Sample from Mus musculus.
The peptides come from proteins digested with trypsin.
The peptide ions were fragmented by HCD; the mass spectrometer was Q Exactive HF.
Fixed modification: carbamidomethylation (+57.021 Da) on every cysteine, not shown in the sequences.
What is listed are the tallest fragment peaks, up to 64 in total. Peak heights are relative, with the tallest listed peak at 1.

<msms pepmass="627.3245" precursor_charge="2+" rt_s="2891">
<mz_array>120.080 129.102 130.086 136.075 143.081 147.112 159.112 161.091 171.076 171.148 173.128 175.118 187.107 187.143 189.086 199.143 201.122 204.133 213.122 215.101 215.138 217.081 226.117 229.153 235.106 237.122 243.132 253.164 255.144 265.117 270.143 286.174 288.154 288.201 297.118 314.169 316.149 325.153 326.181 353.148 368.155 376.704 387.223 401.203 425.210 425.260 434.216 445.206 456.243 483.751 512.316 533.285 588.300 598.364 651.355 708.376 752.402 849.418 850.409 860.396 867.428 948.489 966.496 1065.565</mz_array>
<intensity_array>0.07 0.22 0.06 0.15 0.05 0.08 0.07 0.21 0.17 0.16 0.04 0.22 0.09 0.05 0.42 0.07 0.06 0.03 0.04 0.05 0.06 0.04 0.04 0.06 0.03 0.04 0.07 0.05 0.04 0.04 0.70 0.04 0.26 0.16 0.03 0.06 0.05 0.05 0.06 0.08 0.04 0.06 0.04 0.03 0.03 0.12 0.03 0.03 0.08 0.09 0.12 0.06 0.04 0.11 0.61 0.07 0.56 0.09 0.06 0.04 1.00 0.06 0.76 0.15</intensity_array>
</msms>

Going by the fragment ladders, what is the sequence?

In neutral form, the 2+ precursor at m/z 627.3245 has a mass of 1252.634 Da.

y ladder from the C-terminus, baseline water + proton = 19.018:
y1 175.118: +156.100 = R
y2 288.201: +113.083 = L/I
y3 425.260: +137.059 = H
y5 651.355: +226.095 = tentatively E + P, order unknown
y6 752.402: +101.047 = T
y7 867.428: +115.026 = D
y8 966.496: +99.068 = V
y9 1065.565: +99.069 = V
Last y -> MH+ (whole peptide): 188.08 = tentatively G + M, or S + T, order unknown

b series | from N-terminus | start H+ (1.007):
b2 189.086: +188.079 = tentatively G + M, or S + T, order unknown
b3 288.154: +99.068 = V
b4 387.223: +99.069 = V

Partial sequence: {188.079}VVDT{226.095}HLR. Read L as L or I.

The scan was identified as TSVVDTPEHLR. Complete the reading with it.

188.079 Da is TS, whose residues add up to 188.080.
226.095 Da is PE, whose residues add up to 226.095.
Its calculated mass is 1252.641 Da, and the precursor gives 1252.634.

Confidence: very high
Matched peaks: 175.118: y1, 288.201: y2, 425.260: y3, 651.355: y5, 326.181: y5++, 752.402: y6, 376.704: y6++, 867.428: y7, 434.216: y7++, 966.496: y8, 483.751: y8++, 1065.565: y9, 533.285: y9++, 189.086: b2, 288.154: b3, 387.223: b4, 849.418: y7-H2O, 850.409: y7-NH3, 425.210: y7-H2O++, 948.489: y8-H2O, 171.076: b2-H2O, 270.143: b3-H2O, 161.091: a2, 159.112: int(SV-CO), 171.148: int(VV-CO), 187.107: int(SV), 199.143: int(VV), 215.101: int(VD), 217.081: int(DT), 286.174: int(SVV), 314.169: int(VVD), 316.149: int(VDT), 401.203: int(SVVD)